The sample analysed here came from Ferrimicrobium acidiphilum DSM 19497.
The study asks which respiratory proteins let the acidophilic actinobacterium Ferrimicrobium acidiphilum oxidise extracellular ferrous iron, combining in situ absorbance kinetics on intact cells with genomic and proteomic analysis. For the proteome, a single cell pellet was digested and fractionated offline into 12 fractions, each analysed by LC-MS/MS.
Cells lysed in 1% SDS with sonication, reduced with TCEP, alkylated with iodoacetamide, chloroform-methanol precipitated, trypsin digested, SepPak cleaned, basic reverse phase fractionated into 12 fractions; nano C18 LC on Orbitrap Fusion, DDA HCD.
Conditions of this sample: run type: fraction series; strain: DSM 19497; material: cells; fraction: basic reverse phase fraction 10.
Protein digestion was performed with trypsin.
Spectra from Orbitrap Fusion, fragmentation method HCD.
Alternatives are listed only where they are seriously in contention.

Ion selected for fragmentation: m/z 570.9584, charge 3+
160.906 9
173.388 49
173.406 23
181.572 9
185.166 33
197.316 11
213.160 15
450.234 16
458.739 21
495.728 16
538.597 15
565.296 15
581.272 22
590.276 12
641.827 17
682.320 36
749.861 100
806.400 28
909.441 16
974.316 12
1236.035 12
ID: VLSEHHVNITMSSTR
Estimated probability: 99%
Mods: none | Molecular formula: C71H119N23O24S | Mass error: +0.9 ppm | Backbone bonds with an ion: 8 of 14 | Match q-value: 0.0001 | From protein: Bifunctional (P)ppGpp synthase/hydrolase RelA (relA, A0A0D8FXI1) | Protein's organism: Ferrimicrobium acidiphilum | Order taken from the database: S3-E4, H5-V7, S12-R15
Ions assigned: 185.17 a2+, 213.16 b2+, 450.23 y4+, 458.74 b8++, 581.27 y5+, 641.83 y11++, 682.32 y6+, 749.86 y13++, 806.40 y14++, 909.44 y8+